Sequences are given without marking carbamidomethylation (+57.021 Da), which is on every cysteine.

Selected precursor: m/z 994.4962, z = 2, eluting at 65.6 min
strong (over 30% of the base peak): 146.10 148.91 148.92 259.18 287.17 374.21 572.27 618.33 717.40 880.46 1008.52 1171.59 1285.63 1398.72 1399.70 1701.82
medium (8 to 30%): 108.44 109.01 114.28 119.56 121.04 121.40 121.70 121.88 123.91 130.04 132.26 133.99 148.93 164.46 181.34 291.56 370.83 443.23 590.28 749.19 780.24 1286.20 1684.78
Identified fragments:
- 618.33: y5
- 717.40: y6 +V
- 880.46: y7 +Y
- 1008.52: y8 +Q
- 1171.59: y9 +Y
- 1285.63: y10 +N
- 1398.72: y11 +I
- 1701.82: y14 +SSE
- 287.17: b2 +[Delta:H(2)C(2)]-IF
- 374.21: b3 +S
- 590.28: b5 +SE
- 1684.78: y14-NH3
- 443.23: b4-H2O
- 572.27: b5-H2O
- 259.18: a2
Peptide call: [Delta:H(2)C(2)]-IFSSEINYQYVGSWLR [more likely than not, 80%] or another sequence or form [less likely, 20%]
Precursor neutral mass: 1986.978 Da

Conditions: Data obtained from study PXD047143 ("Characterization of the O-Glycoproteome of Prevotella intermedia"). The sample analysed here came from Prevotella intermedia ATCC 25611 = DSM 20706. Cells lysed and fractionated; SDS-PAGE into 12 gel segments, in-gel trypsin digestion; Dionex UHPLC with Orbitrap Fusion Lumos, FAIMS, HCD/CID/ETD/EThcD. Enzymatic digestion was performed using trypsin. The instrument was Orbitrap Fusion Lumos.